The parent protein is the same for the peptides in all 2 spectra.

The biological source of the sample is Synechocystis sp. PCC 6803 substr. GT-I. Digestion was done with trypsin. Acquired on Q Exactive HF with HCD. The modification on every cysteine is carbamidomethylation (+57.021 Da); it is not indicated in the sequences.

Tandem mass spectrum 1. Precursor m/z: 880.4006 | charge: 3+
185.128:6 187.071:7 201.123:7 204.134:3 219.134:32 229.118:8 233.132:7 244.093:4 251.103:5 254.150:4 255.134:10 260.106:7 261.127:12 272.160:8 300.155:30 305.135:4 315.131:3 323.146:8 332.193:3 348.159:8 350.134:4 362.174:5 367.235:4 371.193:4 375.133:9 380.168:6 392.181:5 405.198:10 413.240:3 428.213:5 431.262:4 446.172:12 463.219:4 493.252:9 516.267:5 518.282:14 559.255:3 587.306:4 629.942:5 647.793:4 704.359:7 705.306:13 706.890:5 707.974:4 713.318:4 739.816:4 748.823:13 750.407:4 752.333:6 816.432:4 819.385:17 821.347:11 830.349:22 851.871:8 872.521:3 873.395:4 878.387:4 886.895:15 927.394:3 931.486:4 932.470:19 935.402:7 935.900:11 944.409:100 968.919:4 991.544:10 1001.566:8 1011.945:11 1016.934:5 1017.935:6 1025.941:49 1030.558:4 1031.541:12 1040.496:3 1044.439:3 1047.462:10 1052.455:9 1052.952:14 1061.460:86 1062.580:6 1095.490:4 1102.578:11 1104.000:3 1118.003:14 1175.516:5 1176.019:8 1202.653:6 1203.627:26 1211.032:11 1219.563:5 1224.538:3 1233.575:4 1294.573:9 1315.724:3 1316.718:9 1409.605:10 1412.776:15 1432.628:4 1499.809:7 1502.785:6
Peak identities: 185.128 is int AI, 187.071 is int DA, 201.123 is y2-H2O, 219.134 is y2, 229.118 is int LD, 244.093 is int GDA, 251.103 is int SY, 272.160 is y3-H2O, 300.155 is int AIN[Deamidated], 305.135 is b3-H2O, 323.146 is b3, 350.134 is int DYA, 371.193 is int AIN[Deamidated]A, 380.168 is b4, 392.181 is int YLD, 405.198 is y4, 413.240 is int IN[Deamidated]AL, 463.219 is int LDYA, 493.252 is b5, 518.282 is y5, 647.793 is b13++, 705.306 is b14++, 739.816 is b15-H2O++, 748.823 is b15++, 752.333 is b8, 821.347 is b16-H2O++, 830.349 is b16++, 878.387 is b17-NH3++, 886.895 is b17++, 935.402 is b18-H2O++, 935.900 is b18-NH3++, 944.409 is b18++, 1016.934 is b19-H2O++, 1025.941 is b19++, 1052.455 is b20-H2O++, 1052.952 is b20-NH3++, 1061.460 is b20++, 1118.003 is b21++, 1175.516 is b22++, 1176.019 is b22++ M+1, 1211.032 is b23++, 1294.573 is b13, 1409.605 is b14
Candidates, best first: {"ANHGLSGDARDEAN[Deamidated]SYLDYAIN[Deamidated]ALS": "secure"}

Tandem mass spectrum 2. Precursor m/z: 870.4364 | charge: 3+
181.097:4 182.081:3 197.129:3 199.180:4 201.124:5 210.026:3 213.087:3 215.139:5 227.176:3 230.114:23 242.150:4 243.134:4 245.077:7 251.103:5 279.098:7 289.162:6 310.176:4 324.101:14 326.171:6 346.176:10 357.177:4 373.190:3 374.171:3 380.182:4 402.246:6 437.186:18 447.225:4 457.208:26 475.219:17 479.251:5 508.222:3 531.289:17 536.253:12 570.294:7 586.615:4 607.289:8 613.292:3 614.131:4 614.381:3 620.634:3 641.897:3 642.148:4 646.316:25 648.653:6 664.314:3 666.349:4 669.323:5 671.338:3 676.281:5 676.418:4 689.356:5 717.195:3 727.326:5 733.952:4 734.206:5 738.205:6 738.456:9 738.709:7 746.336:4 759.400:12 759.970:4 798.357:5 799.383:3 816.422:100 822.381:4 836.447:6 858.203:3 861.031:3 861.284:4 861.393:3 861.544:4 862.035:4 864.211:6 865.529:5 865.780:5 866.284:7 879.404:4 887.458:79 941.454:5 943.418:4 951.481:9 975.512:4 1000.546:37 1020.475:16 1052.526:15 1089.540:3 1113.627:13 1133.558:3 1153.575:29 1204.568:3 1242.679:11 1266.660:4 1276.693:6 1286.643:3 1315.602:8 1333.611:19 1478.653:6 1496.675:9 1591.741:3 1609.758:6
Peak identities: 199.180 is int LI-CO, 215.139 is int EI-CO, 227.176 is int LI, 242.150 is int IAG, 243.134 is int EI, 245.077 is int DE, 289.162 is y2, 324.101 is b2, 326.171 is int PLD, 357.177 is int EIN, 373.190 is int CLV, 402.246 is y3, 437.186 is b3, 531.289 is y4, 536.253 is b4, 607.289 is b5, 646.316 is y5, 664.314 is b6, 759.400 is y6, 816.422 is y7, 822.381 is b8, 861.393 is b9-H2O, 879.404 is b9, 887.458 is y8, 1000.546 is y9, 1089.540 is b11, 1113.627 is y10, 1204.568 is b12, 1276.693 is y11, 1315.602 is b13-H2O, 1333.611 is b13, 1478.653 is b14-H2O, 1496.675 is b14, 1591.741 is b15-H2O, 1609.758 is b15
Candidates, best first: {"YCLVAGGTGPLDEYLIAGIDEINR": "secure"}

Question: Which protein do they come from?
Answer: C-phycocyanin alpha subunit (cpcA, Q54715).

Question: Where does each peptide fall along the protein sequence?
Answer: YCLVAGGTGPLDEYLIAGIDEINR (97-120), ANHGLSGDARDEANSYLDYAINALS (138-162).

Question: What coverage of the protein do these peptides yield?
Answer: Of 162 residues, they cover 49 (30%).